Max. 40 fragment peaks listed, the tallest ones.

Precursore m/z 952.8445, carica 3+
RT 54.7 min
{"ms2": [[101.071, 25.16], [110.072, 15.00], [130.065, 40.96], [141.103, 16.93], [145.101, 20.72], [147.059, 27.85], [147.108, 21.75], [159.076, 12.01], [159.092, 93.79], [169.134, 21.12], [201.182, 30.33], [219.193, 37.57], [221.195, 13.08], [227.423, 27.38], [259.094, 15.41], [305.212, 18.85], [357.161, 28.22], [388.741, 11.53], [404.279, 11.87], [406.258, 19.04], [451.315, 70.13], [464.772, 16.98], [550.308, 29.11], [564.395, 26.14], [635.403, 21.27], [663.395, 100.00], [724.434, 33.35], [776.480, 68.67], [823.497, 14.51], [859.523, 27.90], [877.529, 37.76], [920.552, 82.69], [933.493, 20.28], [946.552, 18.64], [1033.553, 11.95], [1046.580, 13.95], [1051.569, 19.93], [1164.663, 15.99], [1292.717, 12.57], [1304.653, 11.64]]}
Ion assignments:
mz,ion
451.315,y1
564.395,y2
724.434,y3
823.497,y4
920.552,y5
406.258,b1
550.308,b3
663.395,b4
776.480,b5
877.529,b6
1051.569,b7
1164.663,b8
1292.717,b9
859.523,b6-H2O
1033.553,b7-H2O
635.403,a4
159.076,int(SA)
101.071,imm(Q)
159.092,imm(W)
305.212,tag ion
Top candidate: [iTRAQ8plex]-TSGLITC[Propionamide]LQDGWSAQPVC[Carbamidomethyl]IK[iTRAQ8plex] (90%)
Elemental formula: C111[13C]14H206N32[15N]2O37S2
Theoretical neutral mass: 2855.5135 Da
Precursor mass error: -0.6 ppm
Matched intensity: 64%
Cleavages seen: 13 of 19
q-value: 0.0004
From protein: Complement factor H (CFH, A0A452FF76)
Position in protein: 486-505
Species: Capra hircus

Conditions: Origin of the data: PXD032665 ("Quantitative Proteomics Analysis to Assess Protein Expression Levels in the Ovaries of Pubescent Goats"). The sample was sourced from Capra hircus. Experimental condition: strain: Anhui white goat; material: ovary; itraq mix: prepubertal and pubertal ovaries. Proteins were proteolysed with trypsin. Mass spectrometer used: Q Exactive HF.